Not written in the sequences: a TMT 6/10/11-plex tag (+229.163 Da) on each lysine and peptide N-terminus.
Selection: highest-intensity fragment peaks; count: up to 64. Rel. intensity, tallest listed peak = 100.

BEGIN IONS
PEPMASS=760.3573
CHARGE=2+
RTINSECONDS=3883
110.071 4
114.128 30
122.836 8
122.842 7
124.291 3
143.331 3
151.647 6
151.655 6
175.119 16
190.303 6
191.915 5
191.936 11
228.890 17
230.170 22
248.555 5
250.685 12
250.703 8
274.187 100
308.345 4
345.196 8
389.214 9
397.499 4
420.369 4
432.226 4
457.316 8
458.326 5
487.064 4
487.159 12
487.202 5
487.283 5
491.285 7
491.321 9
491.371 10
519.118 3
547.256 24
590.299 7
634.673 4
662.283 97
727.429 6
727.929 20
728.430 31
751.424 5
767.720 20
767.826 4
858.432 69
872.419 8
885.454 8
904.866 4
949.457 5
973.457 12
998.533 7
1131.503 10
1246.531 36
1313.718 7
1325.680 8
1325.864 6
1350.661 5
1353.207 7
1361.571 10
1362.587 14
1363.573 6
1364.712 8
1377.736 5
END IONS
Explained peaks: y1 = 175.119, intact tag = 230.170, y2 = 274.187, b1 = 345.196, y3 = 389.214, b2 = 432.226, b3 = 547.256, b4 = 662.283, y8 = 858.432, b6 = 872.419, y9 = 973.457, b9 = 1131.503, b10 = 1246.531
Match: DSDDPLSGDDVR
Confidence in the match: 99%
Mods: only the fixed ones
Elemental formula: C58[13C]4H99N16[15N]O27
Calculated monoisotopic mass: 1518.7001 Da
Bond coverage: 8 of 11
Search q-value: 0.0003
Protein's organism: Lacticaseibacillus rhamnosus
Stretches of unproven order: P5-L6, S7-D9

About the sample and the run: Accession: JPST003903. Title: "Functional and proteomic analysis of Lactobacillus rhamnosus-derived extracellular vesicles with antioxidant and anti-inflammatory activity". Taxonomy: Lacticaseibacillus rhamnosus. The sample: strain: BS-Pro-8 (KCTC 15876BP); material: bacterial vesicles (extracellular vesicles and cell-derived vesicles, pooled); method: TMT 6-plex, nano-LC C18, Orbitrap Exploris 480; tmt channels: extracellular vesicles and cell-derived vesicles. Proteins were digested with trypsin. Spectra were acquired by HCD fragmentation.